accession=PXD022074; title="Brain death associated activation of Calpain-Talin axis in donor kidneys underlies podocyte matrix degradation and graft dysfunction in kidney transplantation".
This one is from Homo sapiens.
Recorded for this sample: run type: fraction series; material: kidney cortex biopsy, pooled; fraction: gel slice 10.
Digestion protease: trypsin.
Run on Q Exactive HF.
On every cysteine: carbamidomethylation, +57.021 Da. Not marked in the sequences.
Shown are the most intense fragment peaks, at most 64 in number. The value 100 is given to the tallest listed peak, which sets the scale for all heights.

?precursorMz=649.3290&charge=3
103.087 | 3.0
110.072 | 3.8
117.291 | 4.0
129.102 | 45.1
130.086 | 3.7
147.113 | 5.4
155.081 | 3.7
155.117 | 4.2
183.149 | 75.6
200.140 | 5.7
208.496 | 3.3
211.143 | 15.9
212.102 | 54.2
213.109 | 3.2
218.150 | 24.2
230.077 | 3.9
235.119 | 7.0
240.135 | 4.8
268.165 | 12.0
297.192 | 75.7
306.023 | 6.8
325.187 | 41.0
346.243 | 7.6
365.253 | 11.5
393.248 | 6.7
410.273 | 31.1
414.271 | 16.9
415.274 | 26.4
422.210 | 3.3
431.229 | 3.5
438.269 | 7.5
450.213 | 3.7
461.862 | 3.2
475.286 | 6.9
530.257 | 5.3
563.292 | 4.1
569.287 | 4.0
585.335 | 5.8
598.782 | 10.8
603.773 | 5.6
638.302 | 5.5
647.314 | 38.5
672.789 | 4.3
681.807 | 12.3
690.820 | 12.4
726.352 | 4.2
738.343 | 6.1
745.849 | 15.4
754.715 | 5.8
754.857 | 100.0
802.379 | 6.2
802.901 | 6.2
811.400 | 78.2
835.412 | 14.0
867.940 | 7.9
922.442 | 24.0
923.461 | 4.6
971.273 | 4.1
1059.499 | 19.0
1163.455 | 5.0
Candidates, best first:
1. GGPILGASPHHSSSGEEKAK: high, 99%
Modifications: none; Calculated mass: 1944.9654 Da; Explained intensity: 81%; Bond coverage: 14 of 19; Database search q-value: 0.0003; Protein match: Rab11 family-interacting protein 5 (RAB11FIP5, Q9BXF6); Residues: 487-506; Organism: Homo sapiens
Assigned peaks:
110.07 → H immonium
129.10 → y1-H2O
130.09 → y1-NH3
147.11 → y1
155.08 → internal GP
183.15 → internal PI-CO
200.14 → y2-H2O
211.14 → internal PI
212.10 → b3
218.15 → y2
235.12 → internal PH
268.17 → internal GPI
297.19 → a4
325.19 → b4
346.24 → y3
410.27 → a5
438.27 → b5
475.29 → y4
530.26 → y10^2+
598.78 → y11^2+
638.30 → y12-H2O^2+
647.31 → y12^2+
690.82 → y13^2+
726.35 → y14^2+
745.85 → y15-H2O^2+
754.86 → y15^2+
802.38 → y16-H2O^2+
811.40 → y16^2+
835.41 → y8
867.94 → y17^2+
922.44 → y9
1059.50 → y10